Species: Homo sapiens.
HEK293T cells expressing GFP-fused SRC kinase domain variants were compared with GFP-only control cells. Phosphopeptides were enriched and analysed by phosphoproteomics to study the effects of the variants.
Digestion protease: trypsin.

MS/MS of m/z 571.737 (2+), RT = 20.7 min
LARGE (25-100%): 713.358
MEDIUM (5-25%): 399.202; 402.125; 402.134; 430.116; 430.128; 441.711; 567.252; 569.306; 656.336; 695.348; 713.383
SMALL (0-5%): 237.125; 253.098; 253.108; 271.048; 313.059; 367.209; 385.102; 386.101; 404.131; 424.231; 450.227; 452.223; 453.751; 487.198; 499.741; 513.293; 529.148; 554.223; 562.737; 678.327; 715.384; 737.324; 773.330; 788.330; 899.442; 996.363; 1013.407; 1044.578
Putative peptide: Y(ph)WGSGLHDK
P(correct): 0.99
PTMs: phosphorylation on Y1
Calculated monoisotopic mass: 1141.4594 Da
Share of listed intensity explained: 66%
Protein: Serine/threonine-protein kinase VRK1 (VRK1, Q99986)
Location: 113-121
Protein's organism: Homo sapiens
Order not fixed by the main ion series: G5-L6, H7-D8
Assignments:
y3 399.202
a2 402.125
b2 430.116
y8-NH3²⁺ 441.711
y8²⁺ 450.227
parent-H2O²⁺ 562.737
y5 569.306
y6 656.336
y7-H2O 695.348
y7 713.358
y8 899.442
b8 996.363